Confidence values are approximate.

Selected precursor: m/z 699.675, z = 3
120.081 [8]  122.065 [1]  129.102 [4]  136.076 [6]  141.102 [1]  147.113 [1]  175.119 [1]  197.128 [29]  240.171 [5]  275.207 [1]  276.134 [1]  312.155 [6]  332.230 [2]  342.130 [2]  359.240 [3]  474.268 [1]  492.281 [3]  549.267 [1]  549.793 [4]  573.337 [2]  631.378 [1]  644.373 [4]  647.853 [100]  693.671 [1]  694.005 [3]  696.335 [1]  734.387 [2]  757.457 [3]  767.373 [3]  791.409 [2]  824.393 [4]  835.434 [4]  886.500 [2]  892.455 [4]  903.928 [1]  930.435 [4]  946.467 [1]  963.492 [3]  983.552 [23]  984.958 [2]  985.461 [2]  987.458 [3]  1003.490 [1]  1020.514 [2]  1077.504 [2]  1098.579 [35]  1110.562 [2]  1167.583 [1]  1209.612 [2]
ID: KYEAFQYFQTC[+57.0215]EAVK[+57.0215]K (0.20); or KYE[+57.0215]AFQYFQTC[+57.0215]EAVKK (0.10); or KYEAFQYFQTC[+57.0215]E[+57.0215]AVKK (0.05); or another sequence or form (0.65)
The fragments leave the site open.
Observed mass: 2096.003 Da
Peaks accounted for for the leading candidate: 147.113 -> y1, 332.230 -> y2, 631.378 -> y5, 791.409 -> y6, 892.455 -> y7, 1020.514 -> y8, 1167.583 -> y9, 984.958 -> y15^2, 767.373 -> b6, 930.435 -> b7, 1077.504 -> b8, 129.102 -> y1-H2O, 1003.490 -> y8-NH3, 693.671 -> p-H2O^3, 694.005 -> p-NH3^3, 120.081 -> imm. F, 136.076 -> imm. Y, 985.461 -> y15^2+i

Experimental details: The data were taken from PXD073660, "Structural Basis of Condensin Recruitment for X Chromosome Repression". In terms of species, the sample is from Caenorhabditis elegans. Sample details: treatment: BS3 cross-linking; dose: 0.5 mM BS3; extract: in-gel trypsin digest of cross-linked bands. The sample was digested using trypsin. Data were collected on Orbitrap Ascend.